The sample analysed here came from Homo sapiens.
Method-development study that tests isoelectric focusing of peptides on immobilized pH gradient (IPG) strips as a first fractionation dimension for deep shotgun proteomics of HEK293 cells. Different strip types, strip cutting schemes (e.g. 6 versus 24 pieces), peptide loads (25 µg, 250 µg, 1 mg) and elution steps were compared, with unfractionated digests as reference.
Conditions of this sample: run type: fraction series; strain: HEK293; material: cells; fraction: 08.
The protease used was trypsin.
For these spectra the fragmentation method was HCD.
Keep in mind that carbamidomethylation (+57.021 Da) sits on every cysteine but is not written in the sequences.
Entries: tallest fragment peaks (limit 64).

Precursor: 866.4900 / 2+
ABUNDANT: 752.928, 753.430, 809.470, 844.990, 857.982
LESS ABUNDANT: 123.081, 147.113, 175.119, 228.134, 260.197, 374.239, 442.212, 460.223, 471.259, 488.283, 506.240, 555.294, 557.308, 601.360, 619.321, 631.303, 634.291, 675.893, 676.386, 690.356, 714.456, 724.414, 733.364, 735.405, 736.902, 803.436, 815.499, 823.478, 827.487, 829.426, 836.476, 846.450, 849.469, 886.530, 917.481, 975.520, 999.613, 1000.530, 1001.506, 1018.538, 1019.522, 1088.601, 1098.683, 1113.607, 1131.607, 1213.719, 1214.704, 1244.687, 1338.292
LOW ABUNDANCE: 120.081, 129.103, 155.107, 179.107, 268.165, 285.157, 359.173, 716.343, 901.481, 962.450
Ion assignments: 129.10 -> y1-H2O | 147.11 -> y1 | 228.13 -> b2 | 260.20 -> y2 | 268.17 -> IGP internal | 285.16 -> b3 | 374.24 -> y3 | 471.26 -> y4-NH3 | 488.28 -> y4 | 557.31 -> b11-H2O++ | 601.36 -> y5 | 634.29 -> b6 | 675.89 -> y12++ | 714.46 -> y6 | 724.41 -> y13++ | 733.36 -> b7 | 736.90 -> b14++ | 752.93 -> y14++ | 753.43 -> y14++ iso1 | 809.47 -> y15++ | 815.50 -> y7 | 846.45 -> b8 | 857.98 -> prec-NH3++ | 886.53 -> y8 | 917.48 -> b9 | 999.61 -> y9 | 1000.53 -> b10-H2O | 1018.54 -> b10 | 1098.68 -> y10 | 1113.61 -> b11-H2O | 1131.61 -> b11 | 1213.72 -> y11 | 1244.69 -> b12
Best hit: [+43.0058]-AIGPHDVLATLLNNLK
Est. probability: 99%
Modified residues: carbamylation on the N-terminus
Formula: C77H130N22O23
Calculated monoisotopic mass: 1730.9679 Da
Precursor error: -1.4 ppm
Bond coverage: 15 of 15
From protein: Splicing factor 3B subunit 1 (SF3B1, O75533)
Location: 1087-1102
Neutral mass: 1730.965 Da
Residues whose order the peaks leave open: none